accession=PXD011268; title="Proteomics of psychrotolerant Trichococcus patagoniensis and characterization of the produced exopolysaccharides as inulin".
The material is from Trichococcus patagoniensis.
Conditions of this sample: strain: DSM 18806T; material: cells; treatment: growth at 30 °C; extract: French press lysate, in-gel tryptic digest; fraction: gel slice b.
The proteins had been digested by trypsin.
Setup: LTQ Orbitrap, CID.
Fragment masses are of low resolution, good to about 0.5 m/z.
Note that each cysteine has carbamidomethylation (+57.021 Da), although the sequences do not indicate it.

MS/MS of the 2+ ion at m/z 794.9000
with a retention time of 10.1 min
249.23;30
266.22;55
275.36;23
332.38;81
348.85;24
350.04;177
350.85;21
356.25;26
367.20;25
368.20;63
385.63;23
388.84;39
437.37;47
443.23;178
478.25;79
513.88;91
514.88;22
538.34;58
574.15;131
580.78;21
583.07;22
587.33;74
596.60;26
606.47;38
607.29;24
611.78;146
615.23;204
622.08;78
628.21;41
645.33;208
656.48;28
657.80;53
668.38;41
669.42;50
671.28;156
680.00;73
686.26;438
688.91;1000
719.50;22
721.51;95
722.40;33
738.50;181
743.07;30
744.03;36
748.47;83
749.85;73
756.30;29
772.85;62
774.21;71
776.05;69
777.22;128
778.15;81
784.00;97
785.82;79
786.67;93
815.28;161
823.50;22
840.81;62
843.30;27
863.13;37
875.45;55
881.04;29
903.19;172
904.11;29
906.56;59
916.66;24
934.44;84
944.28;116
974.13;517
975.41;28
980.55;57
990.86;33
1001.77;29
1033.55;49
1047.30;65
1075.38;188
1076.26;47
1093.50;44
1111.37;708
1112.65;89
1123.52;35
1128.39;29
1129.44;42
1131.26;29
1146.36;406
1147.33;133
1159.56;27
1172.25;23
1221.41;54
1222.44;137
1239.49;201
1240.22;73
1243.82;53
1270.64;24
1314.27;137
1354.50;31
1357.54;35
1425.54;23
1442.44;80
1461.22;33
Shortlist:
  IVHQHAEEMAPAGAK (confidence 99%)
Modifications: none | Calculated mass: 1587.7828 Da | Error: +1.7 ppm | Matched intensity: 60% | Bond coverage: 11 of 14 | Precursor neutral mass: 1587.785 Da
Fragment ions: {"350.04": "b3", "350.85": "b3 13C", "443.23": "y5 or y9-H2O 2+", "478.25": "b4", "615.23": "b5", "628.21": "y7-NH3", "645.33": "y7", "686.26": "b6", "688.91": "y13 2+", "738.50": "y14 2+", "756.30": "y8-H2O", "774.21": "y8", "815.28": "b7", "903.19": "y9", "904.11": "y9 13C", "944.28": "b8", "974.13": "y10", "1075.38": "b9", "1076.26": "b9 13C", "1111.37": "y11", "1128.39": "b10-H2O", "1129.44": "b10-NH3", "1146.36": "b10", "1147.33": "b10 13C", "1221.41": "y12-H2O", "1222.44": "y12-NH3", "1239.49": "y12", "1354.50": "b13-NH3", "1425.54": "b14-NH3", "1442.44": "b14"}